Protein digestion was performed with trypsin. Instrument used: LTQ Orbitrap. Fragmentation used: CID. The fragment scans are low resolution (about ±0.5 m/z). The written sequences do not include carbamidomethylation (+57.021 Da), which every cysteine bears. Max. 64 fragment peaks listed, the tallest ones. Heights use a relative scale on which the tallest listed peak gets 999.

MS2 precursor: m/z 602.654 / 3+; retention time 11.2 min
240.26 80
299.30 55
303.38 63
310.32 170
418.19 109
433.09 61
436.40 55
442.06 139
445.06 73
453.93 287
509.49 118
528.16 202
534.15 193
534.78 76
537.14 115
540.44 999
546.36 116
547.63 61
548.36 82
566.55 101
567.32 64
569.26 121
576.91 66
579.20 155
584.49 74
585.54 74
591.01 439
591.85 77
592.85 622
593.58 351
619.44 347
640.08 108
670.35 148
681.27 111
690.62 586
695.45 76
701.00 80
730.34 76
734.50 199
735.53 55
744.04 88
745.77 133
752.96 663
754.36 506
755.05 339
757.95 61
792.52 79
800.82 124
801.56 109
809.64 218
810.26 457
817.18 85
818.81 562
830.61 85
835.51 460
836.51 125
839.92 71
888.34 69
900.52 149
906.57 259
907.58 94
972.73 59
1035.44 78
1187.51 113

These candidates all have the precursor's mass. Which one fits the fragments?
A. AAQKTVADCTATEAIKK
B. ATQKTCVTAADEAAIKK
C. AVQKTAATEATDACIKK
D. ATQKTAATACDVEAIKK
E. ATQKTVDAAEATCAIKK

C, sequence AVQKTAATEATDACIKK. Matching the b and y ions to the spectrum gives 3 for A, 5 for B, 21 for C, 4 for D and 7 for E.

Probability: 99%
Annotation:
- b3, 299.30
- y5 2+, 310.32
- y7 2+, 418.19
- y8 2+, 453.93
- y9-H2O 2+, 509.49
- b11 2+, 537.14
- y15 3+, 546.36
- y4, 548.36
- y10 2+, 569.26
- y16 3+, 579.20
- b12-H2O 2+, 585.54
- y5, 619.44
- y12 2+, 640.08
- b7, 670.35
- y13 2+, 690.62
- b14-H2O 2+, 701.00
- y6, 734.50
- y6 iso1, 735.53
- y14 2+, 754.36
- y15-H2O 2+, 809.64
- y15 2+, 818.81
- b16 2+, 830.61
- y7, 835.51
- y7 iso1, 836.51
- b9, 900.52
- y8, 906.57
- y8 iso1, 907.58
- y9, 1035.44
- b12, 1187.51